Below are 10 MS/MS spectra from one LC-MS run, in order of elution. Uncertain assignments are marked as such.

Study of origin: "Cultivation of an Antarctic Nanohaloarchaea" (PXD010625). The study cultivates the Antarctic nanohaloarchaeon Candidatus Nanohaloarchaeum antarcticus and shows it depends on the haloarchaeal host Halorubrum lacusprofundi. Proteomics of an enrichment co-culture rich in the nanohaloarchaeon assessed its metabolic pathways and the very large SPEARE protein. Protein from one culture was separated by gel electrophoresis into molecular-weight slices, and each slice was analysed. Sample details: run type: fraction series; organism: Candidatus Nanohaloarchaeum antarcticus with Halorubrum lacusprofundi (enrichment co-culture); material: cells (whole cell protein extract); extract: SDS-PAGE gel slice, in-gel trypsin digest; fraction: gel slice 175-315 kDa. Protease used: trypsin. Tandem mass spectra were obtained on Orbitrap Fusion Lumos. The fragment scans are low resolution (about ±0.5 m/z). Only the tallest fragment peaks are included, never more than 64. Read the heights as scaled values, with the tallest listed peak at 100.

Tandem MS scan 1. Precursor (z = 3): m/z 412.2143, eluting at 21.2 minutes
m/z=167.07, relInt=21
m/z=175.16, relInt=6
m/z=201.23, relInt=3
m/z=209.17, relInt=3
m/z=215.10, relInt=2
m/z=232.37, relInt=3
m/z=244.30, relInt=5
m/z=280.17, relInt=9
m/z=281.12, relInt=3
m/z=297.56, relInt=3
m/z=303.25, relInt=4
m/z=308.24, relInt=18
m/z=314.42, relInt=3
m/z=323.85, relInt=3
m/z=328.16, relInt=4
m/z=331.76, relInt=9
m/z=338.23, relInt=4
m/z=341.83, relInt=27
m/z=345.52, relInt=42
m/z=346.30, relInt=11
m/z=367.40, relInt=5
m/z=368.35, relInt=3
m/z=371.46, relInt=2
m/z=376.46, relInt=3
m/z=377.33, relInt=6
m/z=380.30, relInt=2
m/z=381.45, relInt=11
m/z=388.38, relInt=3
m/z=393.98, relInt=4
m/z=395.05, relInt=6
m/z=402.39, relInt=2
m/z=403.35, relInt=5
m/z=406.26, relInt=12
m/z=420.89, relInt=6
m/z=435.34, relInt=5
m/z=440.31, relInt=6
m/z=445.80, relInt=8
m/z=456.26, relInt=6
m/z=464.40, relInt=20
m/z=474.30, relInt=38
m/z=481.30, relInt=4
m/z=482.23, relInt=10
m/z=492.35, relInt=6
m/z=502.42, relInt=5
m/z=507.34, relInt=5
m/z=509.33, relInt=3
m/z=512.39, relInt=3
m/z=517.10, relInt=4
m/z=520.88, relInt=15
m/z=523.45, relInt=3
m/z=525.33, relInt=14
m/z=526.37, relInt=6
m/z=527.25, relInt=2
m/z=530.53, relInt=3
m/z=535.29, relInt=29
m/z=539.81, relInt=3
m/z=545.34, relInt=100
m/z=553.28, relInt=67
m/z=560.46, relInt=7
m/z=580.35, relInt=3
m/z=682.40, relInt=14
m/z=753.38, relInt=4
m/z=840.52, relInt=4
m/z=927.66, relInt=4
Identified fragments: 175.16 (y1), 474.30 (y4), 545.34 (y5), 682.40 (y6), 341.83 (y6++), 753.38 (y7), 840.52 (y8), 420.89 (y8++), 464.40 (y9++), 520.88 (y10++), 308.24 (b2), 482.23 (b4), 553.28 (b5), 345.52 (b6++), 381.45 (b7++), 445.80 (b8++), 502.42 (b9++), 215.10 (y2-NH3), 456.26 (y4-H2O), 535.29 (b5-H2O), 167.07 (a1), 280.17 (a2), 525.33 (a5), 406.26 (parent-H2O+++)
Call: (+57.02)-HLSSAHAELGR (prob. 0.55); alternatively H(+57.02)LSSAHAELGR (prob. 0.35)
Positional isomers that this scan does not fully resolve.
Neutral mass: 1233.621 Da

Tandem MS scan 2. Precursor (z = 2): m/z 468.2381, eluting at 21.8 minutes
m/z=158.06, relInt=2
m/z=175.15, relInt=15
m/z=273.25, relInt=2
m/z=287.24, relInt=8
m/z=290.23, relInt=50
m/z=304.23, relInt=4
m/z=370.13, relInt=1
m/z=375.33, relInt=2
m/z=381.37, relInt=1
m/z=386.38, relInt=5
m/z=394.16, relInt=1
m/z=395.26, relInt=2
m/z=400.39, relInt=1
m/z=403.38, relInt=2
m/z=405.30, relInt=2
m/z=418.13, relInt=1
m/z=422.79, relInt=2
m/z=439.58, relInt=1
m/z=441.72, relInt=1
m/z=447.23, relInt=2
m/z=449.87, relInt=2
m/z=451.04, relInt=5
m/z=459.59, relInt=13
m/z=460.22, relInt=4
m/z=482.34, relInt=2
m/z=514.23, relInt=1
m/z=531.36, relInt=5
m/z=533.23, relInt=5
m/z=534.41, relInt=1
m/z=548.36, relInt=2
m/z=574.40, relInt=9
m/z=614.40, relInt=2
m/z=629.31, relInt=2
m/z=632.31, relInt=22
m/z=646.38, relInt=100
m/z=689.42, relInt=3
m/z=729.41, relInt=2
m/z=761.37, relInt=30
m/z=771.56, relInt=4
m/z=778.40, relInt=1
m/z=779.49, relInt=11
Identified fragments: 175.15 (y1), 290.23 (y2), 533.23 (y4), 632.31 (y5), 304.23 (b2), 403.38 (b3), 531.36 (b4), 646.38 (b5), 761.37 (b6), 158.06 (y1-NH3), 273.25 (y2-NH3), 771.56 (y6-NH3), 287.24 (b2-NH3), 629.31 (b5-NH3), 459.59 (parent-H2O++), 534.41 (y4 M+1)
Call: FRVQDDR (prob. 0.80)
Neutral mass: 934.462 Da

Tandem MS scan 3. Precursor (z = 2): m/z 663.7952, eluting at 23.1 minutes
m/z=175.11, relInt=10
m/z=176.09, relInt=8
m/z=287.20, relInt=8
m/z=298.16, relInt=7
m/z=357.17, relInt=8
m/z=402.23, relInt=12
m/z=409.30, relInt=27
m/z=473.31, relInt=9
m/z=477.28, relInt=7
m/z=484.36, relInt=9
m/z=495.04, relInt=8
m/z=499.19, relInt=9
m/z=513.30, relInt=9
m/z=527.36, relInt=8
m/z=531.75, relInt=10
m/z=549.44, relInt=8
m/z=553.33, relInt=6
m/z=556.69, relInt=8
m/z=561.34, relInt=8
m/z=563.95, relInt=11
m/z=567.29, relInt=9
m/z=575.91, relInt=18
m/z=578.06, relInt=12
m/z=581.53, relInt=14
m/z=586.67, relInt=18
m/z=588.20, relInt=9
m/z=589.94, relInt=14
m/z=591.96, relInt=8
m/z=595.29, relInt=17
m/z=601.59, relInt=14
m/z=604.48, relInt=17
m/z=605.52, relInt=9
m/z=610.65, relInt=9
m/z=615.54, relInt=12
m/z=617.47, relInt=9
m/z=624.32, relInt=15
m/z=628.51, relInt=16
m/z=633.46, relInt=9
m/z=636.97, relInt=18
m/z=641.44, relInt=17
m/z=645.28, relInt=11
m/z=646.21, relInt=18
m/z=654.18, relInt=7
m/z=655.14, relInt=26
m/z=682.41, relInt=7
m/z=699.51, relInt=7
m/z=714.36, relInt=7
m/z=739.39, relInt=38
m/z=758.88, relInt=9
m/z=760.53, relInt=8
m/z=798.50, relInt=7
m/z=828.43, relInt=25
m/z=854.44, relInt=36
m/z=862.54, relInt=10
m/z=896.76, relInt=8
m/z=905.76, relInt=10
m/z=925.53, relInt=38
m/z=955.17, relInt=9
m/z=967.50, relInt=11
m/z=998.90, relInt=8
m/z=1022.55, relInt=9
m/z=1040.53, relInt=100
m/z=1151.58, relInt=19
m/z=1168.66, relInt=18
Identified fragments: 175.11 (y1), 409.30 (y3), 595.29 (y4), 682.41 (y5), 739.39 (y6), 854.44 (y7), 925.53 (y8), 1040.53 (y9), 1168.66 (y10), 287.20 (b2), 402.23 (b3), 473.31 (b4), 588.20 (b5), 645.28 (b6), 1022.55 (y9-H2O), 1151.58 (y10-NH3), 714.36 (b7-H2O), 655.14 (parent-H2O++)
Call: (+57.02)-TQDADGSWPHR (prob. 0.85)
Mods: carbamidomethylation on the N-terminus; Matched intensity: 45%; Neutral mass: 1325.576 Da

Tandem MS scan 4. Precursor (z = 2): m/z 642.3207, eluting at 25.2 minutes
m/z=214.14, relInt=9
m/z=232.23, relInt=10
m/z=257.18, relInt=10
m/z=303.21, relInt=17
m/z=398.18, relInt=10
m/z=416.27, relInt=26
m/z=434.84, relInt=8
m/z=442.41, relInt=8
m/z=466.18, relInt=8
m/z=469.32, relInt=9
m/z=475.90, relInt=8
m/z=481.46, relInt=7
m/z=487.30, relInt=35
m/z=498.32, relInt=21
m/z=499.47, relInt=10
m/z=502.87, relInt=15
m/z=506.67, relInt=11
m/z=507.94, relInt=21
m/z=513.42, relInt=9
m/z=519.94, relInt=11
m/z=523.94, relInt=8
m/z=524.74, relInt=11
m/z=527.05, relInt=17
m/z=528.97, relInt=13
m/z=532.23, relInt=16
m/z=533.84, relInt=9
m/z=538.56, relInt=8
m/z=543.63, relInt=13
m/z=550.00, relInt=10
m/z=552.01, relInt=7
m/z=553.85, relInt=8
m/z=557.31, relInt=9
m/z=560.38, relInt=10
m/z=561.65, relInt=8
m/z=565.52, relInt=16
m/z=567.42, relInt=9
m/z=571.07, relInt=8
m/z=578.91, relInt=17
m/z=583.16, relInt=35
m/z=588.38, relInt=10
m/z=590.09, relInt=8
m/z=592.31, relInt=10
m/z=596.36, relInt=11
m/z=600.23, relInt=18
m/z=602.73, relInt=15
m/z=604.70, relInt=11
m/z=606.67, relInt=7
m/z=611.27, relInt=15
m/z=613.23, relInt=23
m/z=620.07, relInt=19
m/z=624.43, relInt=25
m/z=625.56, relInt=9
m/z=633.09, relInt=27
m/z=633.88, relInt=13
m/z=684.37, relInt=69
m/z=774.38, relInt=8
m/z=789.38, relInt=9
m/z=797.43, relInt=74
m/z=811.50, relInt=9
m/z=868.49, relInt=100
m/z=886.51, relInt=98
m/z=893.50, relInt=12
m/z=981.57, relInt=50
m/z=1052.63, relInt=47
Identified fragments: 498.32 (y4), 613.23 (y5), 684.37 (y6), 797.43 (y7), 868.49 (y8), 434.84 (y8++), 981.57 (y9), 1052.63 (y10), 303.21 (b3), 416.27 (b4), 487.30 (b5), 398.18 (b4-H2O), 469.32 (b5-H2O), 214.14 (b2-H2O or y2-H2O), 232.23 (y2 or b2), 527.05 (y10++ or b10++)
Call: (+57.02)-SSALAIADEHGR (prob. 0.55)
Neutral mass: 1282.627 Da

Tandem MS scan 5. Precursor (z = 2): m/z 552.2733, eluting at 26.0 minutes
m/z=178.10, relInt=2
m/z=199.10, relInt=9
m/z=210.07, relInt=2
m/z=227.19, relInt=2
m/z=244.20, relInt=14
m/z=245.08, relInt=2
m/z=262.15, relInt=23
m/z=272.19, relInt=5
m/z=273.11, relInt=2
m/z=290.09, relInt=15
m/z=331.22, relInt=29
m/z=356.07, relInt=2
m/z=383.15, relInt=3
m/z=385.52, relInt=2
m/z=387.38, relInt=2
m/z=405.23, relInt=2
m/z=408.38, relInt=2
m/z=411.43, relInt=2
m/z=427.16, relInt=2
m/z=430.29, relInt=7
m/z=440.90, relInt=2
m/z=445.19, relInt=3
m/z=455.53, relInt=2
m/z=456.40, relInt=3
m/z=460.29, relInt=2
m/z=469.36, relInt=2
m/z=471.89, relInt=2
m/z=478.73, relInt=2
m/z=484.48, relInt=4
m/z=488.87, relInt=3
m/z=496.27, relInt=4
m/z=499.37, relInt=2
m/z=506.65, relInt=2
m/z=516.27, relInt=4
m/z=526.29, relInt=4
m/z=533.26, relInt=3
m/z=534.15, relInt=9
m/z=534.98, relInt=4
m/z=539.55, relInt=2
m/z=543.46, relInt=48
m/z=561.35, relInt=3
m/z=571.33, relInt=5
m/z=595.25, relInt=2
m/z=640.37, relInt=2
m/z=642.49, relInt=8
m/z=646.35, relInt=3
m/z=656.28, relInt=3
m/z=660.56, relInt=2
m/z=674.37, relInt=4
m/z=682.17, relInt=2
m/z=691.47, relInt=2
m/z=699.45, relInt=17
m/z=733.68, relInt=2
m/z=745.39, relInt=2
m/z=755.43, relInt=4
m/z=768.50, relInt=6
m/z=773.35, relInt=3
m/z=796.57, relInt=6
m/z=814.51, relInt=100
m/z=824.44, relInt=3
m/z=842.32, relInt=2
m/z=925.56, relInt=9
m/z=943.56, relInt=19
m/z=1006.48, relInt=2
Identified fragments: 244.20 (y2), 331.22 (y3), 430.29 (y4), 642.49 (y6), 699.45 (y7), 814.51 (y8), 943.56 (y9), 290.09 (b2), 405.23 (b3), 561.35 (b5), 674.37 (b6), 773.35 (b7), 227.19 (y2-NH3), 526.29 (y5-NH3), 796.57 (y8-H2O), 925.56 (y9-H2O), 445.19 (b4-NH3), 656.28 (b6-H2O), 755.43 (b7-H2O), 262.15 (a2), 533.26 (a5), 646.35 (a6), 745.39 (a7)
Call: C(+57.02)EN(+0.98)GVLVSPK (prob. 0.99)
Mods: carbamidomethylation on C1 and deamidation on N3; Matched intensity: 64%; Neutral mass: 1102.532 Da

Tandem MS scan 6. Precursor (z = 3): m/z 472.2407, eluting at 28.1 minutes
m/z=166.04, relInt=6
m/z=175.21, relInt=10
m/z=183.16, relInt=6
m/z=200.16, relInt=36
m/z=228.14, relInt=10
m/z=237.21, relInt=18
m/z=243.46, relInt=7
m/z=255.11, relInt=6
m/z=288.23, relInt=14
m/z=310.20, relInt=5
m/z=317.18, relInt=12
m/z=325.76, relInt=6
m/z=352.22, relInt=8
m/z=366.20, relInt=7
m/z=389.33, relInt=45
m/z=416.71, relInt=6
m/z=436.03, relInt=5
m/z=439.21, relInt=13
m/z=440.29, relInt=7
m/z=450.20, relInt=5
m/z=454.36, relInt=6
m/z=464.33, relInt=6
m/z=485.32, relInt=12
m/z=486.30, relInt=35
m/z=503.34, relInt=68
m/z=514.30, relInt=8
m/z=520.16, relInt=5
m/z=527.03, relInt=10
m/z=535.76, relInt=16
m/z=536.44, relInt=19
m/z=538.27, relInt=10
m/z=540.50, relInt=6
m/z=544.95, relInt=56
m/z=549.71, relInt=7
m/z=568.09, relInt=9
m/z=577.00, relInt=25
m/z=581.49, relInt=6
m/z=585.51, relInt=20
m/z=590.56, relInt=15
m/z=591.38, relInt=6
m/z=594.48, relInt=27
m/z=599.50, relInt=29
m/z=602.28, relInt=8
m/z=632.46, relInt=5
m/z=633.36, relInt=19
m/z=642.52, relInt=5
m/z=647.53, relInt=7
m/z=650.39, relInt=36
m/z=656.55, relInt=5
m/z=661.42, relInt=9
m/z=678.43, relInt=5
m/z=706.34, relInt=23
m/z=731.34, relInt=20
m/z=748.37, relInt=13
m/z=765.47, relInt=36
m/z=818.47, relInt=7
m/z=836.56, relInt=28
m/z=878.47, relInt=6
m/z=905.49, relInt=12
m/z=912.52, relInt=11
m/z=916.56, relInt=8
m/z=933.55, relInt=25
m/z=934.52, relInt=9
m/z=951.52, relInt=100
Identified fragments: 175.21 (y1), 288.23 (y2), 389.33 (y3), 503.34 (y4), 650.39 (y5), 325.76 (y5++), 836.56 (y7), 951.52 (y8), 544.95 (y9++), 594.48 (y10++), 228.14 (b2), 464.33 (b4), 765.47 (b7), 912.52 (b8), 485.32 (y4-H2O), 486.30 (y4-NH3), 632.46 (y5-H2O), 633.36 (y5-NH3), 818.47 (y7-H2O), 585.51 (y10-H2O++), 748.37 (b7-NH3), 200.16 (a2)
Call: NIVHN(+0.98)GEFNTIR (prob. 0.98)
Mods: deamidation on N5; Matched intensity: 58%; Neutral mass: 1413.700 Da

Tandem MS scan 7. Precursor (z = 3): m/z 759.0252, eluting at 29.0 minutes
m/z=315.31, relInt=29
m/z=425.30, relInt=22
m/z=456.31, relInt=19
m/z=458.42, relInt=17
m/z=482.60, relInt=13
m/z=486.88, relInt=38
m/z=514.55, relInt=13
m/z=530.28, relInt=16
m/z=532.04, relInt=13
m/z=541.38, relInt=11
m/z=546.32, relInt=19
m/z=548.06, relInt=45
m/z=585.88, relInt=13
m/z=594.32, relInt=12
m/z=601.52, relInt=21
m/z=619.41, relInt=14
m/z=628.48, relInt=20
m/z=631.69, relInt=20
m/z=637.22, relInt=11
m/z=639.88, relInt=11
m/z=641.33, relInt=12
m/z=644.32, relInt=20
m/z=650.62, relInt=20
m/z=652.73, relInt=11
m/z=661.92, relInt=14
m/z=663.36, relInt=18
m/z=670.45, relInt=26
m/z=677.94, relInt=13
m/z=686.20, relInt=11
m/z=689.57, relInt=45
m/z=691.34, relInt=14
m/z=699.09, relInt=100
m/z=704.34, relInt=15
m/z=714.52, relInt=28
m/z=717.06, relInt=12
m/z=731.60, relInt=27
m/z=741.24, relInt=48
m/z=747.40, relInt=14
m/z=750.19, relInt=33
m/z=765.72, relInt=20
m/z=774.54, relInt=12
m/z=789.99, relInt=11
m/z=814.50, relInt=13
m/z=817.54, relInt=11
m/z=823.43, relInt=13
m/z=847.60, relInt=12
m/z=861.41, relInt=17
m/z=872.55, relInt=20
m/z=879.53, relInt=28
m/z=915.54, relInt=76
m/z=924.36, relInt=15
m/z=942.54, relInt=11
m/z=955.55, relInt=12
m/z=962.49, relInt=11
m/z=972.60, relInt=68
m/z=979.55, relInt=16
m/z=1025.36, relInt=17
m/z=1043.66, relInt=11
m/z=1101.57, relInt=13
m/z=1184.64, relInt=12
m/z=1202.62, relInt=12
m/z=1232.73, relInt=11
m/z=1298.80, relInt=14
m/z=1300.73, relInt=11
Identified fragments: 315.31 (y3), 689.57 (y7), 972.60 (y9), 486.88 (y9++), 1101.57 (y10), 1202.62 (y11), 650.62 (y12++), 699.09 (y13++), 879.53 (b8), 652.73 (b12++), 456.31 (y5-NH3), 955.55 (y9-NH3)
Call: ISESLGYEPPTEPE(+57.02)SESAPAK (prob. 0.20); alternatively ISESLGYEPPTEPESE(+57.02)SAPAK (prob. 0.15)
Positional isomers that this scan does not fully resolve.
Neutral mass: 2274.054 Da

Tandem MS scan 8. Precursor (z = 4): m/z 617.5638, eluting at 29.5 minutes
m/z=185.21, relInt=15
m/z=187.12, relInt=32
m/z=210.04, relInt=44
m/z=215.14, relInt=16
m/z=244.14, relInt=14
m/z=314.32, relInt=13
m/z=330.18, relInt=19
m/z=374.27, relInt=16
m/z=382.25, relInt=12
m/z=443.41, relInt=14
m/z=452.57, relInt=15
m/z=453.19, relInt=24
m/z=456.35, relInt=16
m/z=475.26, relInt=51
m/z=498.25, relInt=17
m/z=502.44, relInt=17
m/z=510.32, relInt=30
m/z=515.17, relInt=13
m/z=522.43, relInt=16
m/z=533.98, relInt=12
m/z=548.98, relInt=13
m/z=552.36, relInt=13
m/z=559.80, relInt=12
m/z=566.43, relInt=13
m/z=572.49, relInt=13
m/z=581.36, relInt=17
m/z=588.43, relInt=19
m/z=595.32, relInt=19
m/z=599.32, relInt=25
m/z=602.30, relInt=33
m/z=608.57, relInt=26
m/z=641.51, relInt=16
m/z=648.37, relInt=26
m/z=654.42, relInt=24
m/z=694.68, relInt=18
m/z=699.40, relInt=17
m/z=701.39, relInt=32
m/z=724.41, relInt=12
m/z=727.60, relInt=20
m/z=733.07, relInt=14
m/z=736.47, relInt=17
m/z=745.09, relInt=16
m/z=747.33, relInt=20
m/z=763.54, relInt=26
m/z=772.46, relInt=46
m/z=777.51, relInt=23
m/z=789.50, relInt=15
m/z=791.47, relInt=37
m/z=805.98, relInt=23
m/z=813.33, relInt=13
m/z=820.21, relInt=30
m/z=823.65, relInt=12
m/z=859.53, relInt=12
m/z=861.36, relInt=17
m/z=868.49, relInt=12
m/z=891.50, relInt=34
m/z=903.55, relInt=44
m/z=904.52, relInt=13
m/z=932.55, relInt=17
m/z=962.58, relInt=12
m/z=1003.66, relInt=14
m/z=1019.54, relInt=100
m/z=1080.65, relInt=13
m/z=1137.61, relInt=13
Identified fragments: 244.14 (y2), 515.17 (y4), 602.30 (y5), 701.39 (y6), 772.46 (y7), 903.55 (y8), 823.65 (y15++), 595.32 (y16+++), 456.35 (b5), 475.26 (b9++), 733.07 (b14++), 382.25 (y3-H2O), 498.25 (y4-NH3), 904.52 (y8 M+1)
Call: AALEAIDHKGDDLDVMAVSDRPK via the M+1 peak (prob. 0.90)
Mods: none; Matched intensity: 24%; Neutral mass: 2466.226 Da (M+1 peak)

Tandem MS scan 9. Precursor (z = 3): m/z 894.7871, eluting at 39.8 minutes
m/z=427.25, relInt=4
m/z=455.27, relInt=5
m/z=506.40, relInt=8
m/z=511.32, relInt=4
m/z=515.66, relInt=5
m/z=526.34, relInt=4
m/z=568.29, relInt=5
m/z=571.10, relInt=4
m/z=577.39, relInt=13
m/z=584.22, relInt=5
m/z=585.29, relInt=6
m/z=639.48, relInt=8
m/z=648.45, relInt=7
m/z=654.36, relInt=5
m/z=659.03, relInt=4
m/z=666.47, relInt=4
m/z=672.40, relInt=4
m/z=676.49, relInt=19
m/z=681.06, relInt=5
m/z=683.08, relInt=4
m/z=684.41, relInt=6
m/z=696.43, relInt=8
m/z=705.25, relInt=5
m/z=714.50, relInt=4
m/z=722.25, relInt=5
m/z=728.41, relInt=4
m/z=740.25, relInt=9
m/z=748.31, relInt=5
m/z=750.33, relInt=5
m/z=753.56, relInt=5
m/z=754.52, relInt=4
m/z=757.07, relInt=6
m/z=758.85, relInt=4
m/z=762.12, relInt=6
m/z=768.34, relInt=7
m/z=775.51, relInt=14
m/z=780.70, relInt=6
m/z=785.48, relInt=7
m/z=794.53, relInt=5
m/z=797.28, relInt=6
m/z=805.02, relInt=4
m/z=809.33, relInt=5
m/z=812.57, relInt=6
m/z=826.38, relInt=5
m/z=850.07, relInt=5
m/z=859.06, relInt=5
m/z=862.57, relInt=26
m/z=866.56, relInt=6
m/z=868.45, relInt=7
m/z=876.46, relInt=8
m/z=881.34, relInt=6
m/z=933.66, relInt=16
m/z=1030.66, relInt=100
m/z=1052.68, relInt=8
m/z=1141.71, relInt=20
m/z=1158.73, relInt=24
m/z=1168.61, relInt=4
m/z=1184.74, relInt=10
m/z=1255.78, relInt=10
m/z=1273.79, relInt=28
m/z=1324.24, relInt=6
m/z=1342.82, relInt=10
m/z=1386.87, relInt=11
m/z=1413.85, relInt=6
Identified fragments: 506.40 (y4), 577.39 (y5), 676.49 (y6), 775.51 (y7), 862.57 (y8), 933.66 (y9), 1030.66 (y10), 1158.73 (y11), 1273.79 (y12), 1386.87 (y13), 714.50 (b7), 785.48 (b8), 1168.61 (b12), 1141.71 (y11-NH3), 1255.78 (y12-H2O), 696.43 (b7-H2O or b14-H2O++)
Call: (+57.02)-IEGANATAGPNDQLDQPASVVAFLAR (prob. 0.30); alternatively IEGANATAGPND(+57.02)QLDQPASVVAFLAR (prob. 0.25); alternatively IE(+57.02)GANATAGPNDQLDQPASVVAFLAR (prob. 0.15)
Positional isomers that this scan does not fully resolve.
Neutral mass: 2681.339 Da

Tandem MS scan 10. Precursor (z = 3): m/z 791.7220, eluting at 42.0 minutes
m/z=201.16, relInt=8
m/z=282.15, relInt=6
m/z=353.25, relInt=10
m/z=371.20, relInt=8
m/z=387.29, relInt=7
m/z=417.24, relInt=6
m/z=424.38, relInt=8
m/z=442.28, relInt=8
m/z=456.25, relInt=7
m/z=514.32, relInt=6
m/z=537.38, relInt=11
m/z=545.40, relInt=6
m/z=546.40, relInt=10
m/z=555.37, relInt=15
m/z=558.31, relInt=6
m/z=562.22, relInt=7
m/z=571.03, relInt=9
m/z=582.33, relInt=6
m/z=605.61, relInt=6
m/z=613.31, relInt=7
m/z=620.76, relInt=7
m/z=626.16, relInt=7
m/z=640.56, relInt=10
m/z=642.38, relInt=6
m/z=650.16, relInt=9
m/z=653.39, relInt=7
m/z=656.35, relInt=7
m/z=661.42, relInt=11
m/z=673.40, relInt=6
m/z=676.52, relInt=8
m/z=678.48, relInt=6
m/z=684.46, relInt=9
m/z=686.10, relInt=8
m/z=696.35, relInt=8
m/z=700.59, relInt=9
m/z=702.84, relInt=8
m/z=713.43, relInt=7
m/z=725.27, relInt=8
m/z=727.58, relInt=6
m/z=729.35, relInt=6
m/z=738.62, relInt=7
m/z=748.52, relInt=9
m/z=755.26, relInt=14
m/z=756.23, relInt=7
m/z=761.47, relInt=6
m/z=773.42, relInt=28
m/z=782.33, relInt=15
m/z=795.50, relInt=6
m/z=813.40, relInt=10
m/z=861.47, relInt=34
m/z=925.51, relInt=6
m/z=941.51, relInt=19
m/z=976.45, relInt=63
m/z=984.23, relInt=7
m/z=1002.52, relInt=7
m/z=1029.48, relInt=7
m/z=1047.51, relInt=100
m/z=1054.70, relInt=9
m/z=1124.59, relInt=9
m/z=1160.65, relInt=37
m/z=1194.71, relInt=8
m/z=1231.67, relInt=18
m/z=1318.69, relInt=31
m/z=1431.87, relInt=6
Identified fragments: 417.24 (y3), 546.40 (y4), 661.42 (y5), 861.47 (y7), 976.45 (y8), 1047.51 (y9), 1160.65 (y10), 1231.67 (y11), 1318.69 (y12), 1431.87 (y13), 201.16 (b2), 371.20 (b4), 442.28 (b5), 555.37 (b6), 684.46 (b7), 813.40 (b8), 941.51 (b9), 1054.70 (b10), 773.42 (y6-NH3), 1029.48 (y9-H2O), 282.15 (b3-H2O), 353.25 (b4-H2O), 424.38 (b5-H2O), 537.38 (b6-H2O), 795.50 (b8-H2O), 1124.59 (b11-NH3), 1194.71 (b12-H2O)
Call: EAVAAIEEQLSAIADAEDEIER via the M+1 peak (prob. 0.99)
Mods: none; Matched intensity: 64%; Neutral mass: 2372.144 Da (M+1 peak)